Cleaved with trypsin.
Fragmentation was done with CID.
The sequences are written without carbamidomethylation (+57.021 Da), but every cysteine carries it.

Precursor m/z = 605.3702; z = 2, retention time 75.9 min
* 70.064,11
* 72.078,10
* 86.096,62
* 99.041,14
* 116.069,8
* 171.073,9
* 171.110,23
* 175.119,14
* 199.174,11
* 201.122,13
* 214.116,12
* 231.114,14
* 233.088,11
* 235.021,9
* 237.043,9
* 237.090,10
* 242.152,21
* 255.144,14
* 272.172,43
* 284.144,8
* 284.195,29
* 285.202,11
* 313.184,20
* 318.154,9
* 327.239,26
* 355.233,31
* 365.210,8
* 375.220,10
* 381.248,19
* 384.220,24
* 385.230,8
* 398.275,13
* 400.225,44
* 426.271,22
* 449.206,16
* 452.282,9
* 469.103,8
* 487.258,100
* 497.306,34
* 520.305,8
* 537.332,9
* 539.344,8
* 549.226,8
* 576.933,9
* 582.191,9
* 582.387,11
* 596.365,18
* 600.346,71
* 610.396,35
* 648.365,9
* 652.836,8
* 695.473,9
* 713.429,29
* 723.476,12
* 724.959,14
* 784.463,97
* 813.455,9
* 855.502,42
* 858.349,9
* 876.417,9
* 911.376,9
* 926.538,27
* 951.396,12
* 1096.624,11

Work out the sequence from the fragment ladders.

Taking the precursor at m/z 605.3702 with its charge of 2+, we get a neutral mass of 1208.726 Da.

y series | from C-terminus | start H2O + H+ (19.018):
y1 175.119: +156.101 = R
y2 272.172: +97.053 = P
y3 400.225: +128.053 = Q
y4 487.258: +87.033 = S
y5 600.346: +113.088 = L/I
y6 713.429: +113.083 = L/I
y7 784.463: +71.034 = A
y8 855.502: +71.039 = A
y9 926.538: +71.036 = A
Gap between the last y ion and the whole peptide (MH+): 283.20 = a gap (residues unknown)

We read the b series from the N-terminus, starting from a proton (1.007):
b2 171.110: +170.103 = a gap that fits A + V, or G + L/I (order open)
b3 284.195: +113.085 = L/I
b4 355.233: +71.038 = A
b5 426.271: +71.038 = A
b6 497.306: +71.035 = A
b7 610.396: +113.090 = L/I
b8 723.476: +113.080 = L/I

So far the sequence reads [170.103]LAAALLSQPR, with masses in place of the unread parts. L is written for L/I.

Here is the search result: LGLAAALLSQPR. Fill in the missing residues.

LG accounts for the 170.103 gap (calc. 170.106).
Whole peptide: calculated 1208.724 Da, measured 1208.726.

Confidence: 99%
Labelled peaks: y1 175.119, y2 272.172, y3 400.225, y4 487.258, y5 600.346, y6 713.429, y7 784.463, y8 855.502, y9 926.538, b2 171.110, b3 284.195, b4 355.233, b5 426.271, b6 497.306, b7 610.396, b8 723.476, y2-NH3 255.144, y7-NH3++ 384.220, a4 327.239, a5 398.275, prec-H2O++ 596.365, internal LS 201.122, internal GLAA 313.184, imm P 70.064, imm L/I 86.096